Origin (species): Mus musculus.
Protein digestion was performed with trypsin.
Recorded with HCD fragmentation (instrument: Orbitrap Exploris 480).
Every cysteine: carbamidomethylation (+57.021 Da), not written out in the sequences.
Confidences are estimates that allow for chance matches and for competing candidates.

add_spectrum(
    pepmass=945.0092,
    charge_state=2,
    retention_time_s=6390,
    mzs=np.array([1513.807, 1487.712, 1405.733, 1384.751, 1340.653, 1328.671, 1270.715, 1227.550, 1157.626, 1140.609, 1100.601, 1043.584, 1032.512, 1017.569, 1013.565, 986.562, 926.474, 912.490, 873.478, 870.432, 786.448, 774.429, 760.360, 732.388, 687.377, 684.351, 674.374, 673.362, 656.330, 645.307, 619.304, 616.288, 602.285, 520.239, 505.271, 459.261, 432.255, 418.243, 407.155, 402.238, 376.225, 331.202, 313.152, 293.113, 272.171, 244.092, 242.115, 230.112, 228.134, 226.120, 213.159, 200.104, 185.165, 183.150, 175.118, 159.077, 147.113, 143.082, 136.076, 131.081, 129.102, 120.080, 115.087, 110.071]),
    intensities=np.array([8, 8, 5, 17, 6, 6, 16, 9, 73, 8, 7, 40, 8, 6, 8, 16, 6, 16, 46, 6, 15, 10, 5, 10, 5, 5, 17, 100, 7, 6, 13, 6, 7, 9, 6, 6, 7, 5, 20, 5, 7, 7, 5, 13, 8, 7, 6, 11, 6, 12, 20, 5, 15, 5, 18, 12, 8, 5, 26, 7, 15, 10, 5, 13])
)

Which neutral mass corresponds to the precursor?
From (m/z − 1.00728) × 2 we get 1888.004 Da.

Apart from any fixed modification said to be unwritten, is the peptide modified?
No.

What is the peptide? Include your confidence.
1. LVYENINGLSIPSASGVR, 0.99

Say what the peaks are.
131.081: internal SA-CO, 136.076: immonium Y, 159.077: internal SA, 175.118: y1+, 185.165: a2+, 213.159: b2+, 228.134: internal NI, 244.092: internal EN, 293.113: internal YE, 331.202: y3+, 376.225: b3+, 407.155: internal YEN, 418.243: y4+, 505.271: b4+, 520.239: internal YENI, 602.285: b5-NH3+, 619.304: b5+, 656.330: y7-NH3+, 673.362: y7+, 732.388: b6+, 786.448: y8+, 873.478: y9+, 986.562: y10+, 1043.584: y11+, 1140.609: y12-NH3+, 1157.626: y12+, 1270.715: y13+, 1384.751: y14+, 1513.807: y15+

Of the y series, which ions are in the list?
y1, y3, y4, y7, y8, y9, y10, y11, y12, y13, y14 and y15.

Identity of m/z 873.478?
It is y9+ at m/z 873.478: the last 9 residues (SIPSASGVR), charge 1+.

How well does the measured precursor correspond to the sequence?
The computed m/z is 945.0100; the error is therefore -0.8 ppm.